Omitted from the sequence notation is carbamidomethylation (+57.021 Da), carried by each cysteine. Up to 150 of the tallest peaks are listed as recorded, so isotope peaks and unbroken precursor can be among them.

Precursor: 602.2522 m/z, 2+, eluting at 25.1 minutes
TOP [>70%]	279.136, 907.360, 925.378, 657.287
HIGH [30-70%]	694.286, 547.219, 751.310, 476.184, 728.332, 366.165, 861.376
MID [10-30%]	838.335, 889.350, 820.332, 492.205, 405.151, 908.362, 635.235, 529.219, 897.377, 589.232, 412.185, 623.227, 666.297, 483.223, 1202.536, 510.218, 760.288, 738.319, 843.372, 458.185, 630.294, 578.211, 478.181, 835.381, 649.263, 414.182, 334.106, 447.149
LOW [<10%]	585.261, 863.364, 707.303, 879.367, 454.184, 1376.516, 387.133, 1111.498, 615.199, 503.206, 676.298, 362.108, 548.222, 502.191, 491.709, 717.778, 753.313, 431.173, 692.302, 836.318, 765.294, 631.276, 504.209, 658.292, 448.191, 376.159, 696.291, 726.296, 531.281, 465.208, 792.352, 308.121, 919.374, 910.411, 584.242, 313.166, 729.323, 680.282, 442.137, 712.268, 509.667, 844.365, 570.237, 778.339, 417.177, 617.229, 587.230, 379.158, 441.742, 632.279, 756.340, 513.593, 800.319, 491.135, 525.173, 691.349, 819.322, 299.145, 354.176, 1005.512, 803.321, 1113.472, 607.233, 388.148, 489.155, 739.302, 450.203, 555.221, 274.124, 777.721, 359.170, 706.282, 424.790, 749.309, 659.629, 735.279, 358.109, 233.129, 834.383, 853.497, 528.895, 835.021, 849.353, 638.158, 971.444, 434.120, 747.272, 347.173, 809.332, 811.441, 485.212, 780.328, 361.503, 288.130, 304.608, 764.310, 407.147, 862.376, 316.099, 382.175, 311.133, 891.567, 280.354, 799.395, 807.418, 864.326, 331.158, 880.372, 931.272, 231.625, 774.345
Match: ADM[Oxidation]AAAFGSSPY
Estimated confidence: near certain
Also possible: n/a
Calculated mass: 1202.4914 Da
Matched intensity: 57%
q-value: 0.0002
Neutral mass: 1202.490 Da
Order not fixed by the main ion series: A1-M3, P11-Y12
Matched peaks: y2+ 279.136, b3-H2O+ 316.099, b3+ 334.106, AAFG internal 347.173, y3+ 366.165, b4-H2O+ 387.133, b4+ 405.151, b5-CH4SO+ 412.185, b5+ 476.184, b6-CH4SO+ 483.223, y5-H2O+ 492.205, y5+ 510.218, b6+ 547.219, b6+ iso1 548.222, b7-CH4SO+ 630.294, y6+ 657.287, y6+ iso1 658.292, a7+ 666.297, b7+ 694.286, y7+ 728.332, b8+ 751.310, b9-CH4SO+ 774.345, b9-H2O+ 820.332, b9+ 838.335, b10-CH4SO+ 861.376, b10-CH4SO+ iso1 862.376, a10+ 897.377, b10-H2O+ 907.360, b10-H2O+ iso1 908.362, b10+ 925.378

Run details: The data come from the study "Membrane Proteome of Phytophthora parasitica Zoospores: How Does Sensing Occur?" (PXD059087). The sample was sourced from Phytophthora nicotianae. The sample: material: zoospore cell body membrane fraction; time: zoospore stage; medium: V8 liquid medium, then 2% water agar for 7 days, zoospores released in water; extract: membrane-enriched (Mem-PER), SDS-PAGE gel band in-gel tryptic digest. Proteolysis: trypsin. Instrument for these spectra: timsTOF Pro.